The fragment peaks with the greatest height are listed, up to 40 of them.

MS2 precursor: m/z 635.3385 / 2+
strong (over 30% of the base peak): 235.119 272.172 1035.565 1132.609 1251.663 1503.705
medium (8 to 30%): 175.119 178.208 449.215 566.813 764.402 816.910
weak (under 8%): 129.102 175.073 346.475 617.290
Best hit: HPGTIVYNVNR, probability 0.90
PTMs: none
Molecular formula: C56H88N18O16
Calculated mass: 1268.6626 Da
Neutral mass: 1268.662 Da
Stretches of unproven order: G3-I5, V6-N10
Fragment annotation: 175.119 = y1, 764.402 = y6, 1035.565 = y9, 1132.609 = y10, 566.813 = y10²⁺, 235.119 = b2

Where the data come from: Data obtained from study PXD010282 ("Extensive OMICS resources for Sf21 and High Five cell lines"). Species listed for the study: Spodoptera frugiperda and Trichoplusia ni. The sample: strain: High Five; material: cells; extract: tryptic peptides, high pH reversed-phase prefractionated; method: MaxQuant Andromeda peak list, HCD FTMS. The peptides result from digestion with trypsin. Charge deconvolution was applied to those fragments whose charge was readable.